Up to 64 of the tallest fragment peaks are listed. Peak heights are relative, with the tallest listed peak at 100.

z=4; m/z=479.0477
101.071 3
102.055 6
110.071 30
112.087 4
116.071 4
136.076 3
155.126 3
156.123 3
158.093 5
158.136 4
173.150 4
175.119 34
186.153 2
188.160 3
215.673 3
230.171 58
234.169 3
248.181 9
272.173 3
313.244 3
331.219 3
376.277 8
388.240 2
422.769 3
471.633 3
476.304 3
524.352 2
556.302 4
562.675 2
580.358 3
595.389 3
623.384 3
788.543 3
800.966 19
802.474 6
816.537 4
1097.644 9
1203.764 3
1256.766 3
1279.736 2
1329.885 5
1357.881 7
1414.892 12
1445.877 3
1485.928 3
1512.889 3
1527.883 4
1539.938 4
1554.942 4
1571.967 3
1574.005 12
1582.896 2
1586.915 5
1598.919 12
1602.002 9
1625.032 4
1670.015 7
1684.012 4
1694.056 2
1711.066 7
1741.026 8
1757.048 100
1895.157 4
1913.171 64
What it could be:
1) (tmt)-TQK(tmt)PSK(tmt)PFHR [99%]
PTMs: a TMT 6/10/11-plex tag on the N-terminus, a TMT 6/10/11-plex tag on K3 and a TMT 6/10/11-plex tag on K6; Chemical formula: C79[13C]12H148N21[15N]3O20; Theoretical neutral mass: 1912.1615 Da; Error: +0.1 ppm; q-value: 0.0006; Protein: Zinc finger CCHC domain-containing protein 7 (ZCCHC7, Q8N3Z6); Location: 488-497; Stretches of unproven order: Q2-K3, P4-K6, P7-F8
Fragment matches:
101.071  imm(Q)
110.071  imm(H)
112.087  imm(R-NH3)
158.093  y1-NH3
175.119  y1
230.171  tag ion
331.219  b1
556.302  y4
580.358  b9+++
788.543  a3
816.537  b3
1097.644  y7
1329.885  a6
1357.881  b6
1574.005  a8
1602.002  b8
1913.171  parent

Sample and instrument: Sampled organism(s): Homo sapiens. The sample: strain: iPSC line with NKX2-1 GFP and SFTPC tdTomato reporters; material: iPSC-derived alveolar epithelial type 2 cells; genotype: doxycycline-inducible KRAS G12D in AAVS1; extract: whole proteome; tmt mix: doxycycline vs vehicle. Peptides were produced with trypsin as the protease. Data were collected on Q Exactive HF-X. Fragment m/z values are singly charged equivalents where a charge could be assigned, and as recorded otherwise.